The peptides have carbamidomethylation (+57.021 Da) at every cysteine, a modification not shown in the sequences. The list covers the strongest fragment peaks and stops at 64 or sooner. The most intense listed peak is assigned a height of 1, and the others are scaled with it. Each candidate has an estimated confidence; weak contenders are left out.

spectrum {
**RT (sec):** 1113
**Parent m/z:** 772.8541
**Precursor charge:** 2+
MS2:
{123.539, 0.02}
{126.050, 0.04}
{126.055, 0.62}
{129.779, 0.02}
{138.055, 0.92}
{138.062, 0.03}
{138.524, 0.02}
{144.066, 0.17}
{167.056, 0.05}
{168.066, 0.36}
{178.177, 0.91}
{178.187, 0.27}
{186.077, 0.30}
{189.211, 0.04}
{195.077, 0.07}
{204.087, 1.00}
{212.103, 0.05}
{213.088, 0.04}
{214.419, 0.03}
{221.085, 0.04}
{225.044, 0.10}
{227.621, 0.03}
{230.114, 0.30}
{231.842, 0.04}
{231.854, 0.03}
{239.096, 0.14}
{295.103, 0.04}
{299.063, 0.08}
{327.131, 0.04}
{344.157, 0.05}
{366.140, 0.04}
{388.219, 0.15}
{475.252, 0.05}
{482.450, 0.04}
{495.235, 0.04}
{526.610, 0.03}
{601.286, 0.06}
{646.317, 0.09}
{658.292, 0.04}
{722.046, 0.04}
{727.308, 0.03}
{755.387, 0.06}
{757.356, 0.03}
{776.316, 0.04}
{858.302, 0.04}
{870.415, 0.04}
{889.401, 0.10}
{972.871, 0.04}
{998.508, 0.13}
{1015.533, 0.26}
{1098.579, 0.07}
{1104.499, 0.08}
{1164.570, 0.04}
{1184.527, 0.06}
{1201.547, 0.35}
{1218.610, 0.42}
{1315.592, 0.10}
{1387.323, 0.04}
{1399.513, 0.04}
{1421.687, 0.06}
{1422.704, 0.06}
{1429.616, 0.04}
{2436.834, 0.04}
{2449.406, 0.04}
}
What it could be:
#1 TQNPSQDQGNSPSGK	99%
Mods: none
Molecular formula: C60H97N21O27
Theoretical neutral mass: 1543.6863 Da
Error: +4.8 ppm
Explained intensity: 17%
Observed mass: 1543.694 Da
Stretches of unproven order: T1-Q2, S5-Q6, D7-Q8, G9-N10, P12-K15
What each peak is: 212.103 = b2-H2O, 213.088 = b2-NH3, 230.114 = b2, 327.131 = b3-NH3, 344.157 = b3, 388.219 = y4, 475.252 = y5, 646.317 = y7, 757.356 = y8-NH3, 889.401 = y9, 1104.499 = y11, 1184.527 = y12-NH3, 1201.547 = y12, 1315.592 = y13

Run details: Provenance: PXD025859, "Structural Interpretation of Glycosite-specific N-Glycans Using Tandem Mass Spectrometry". Sample details: organism: Mus musculus; material: brain; treatment: fucosidase. Digestion protease: trypsin. Acquired on Orbitrap Fusion Lumos with HCD.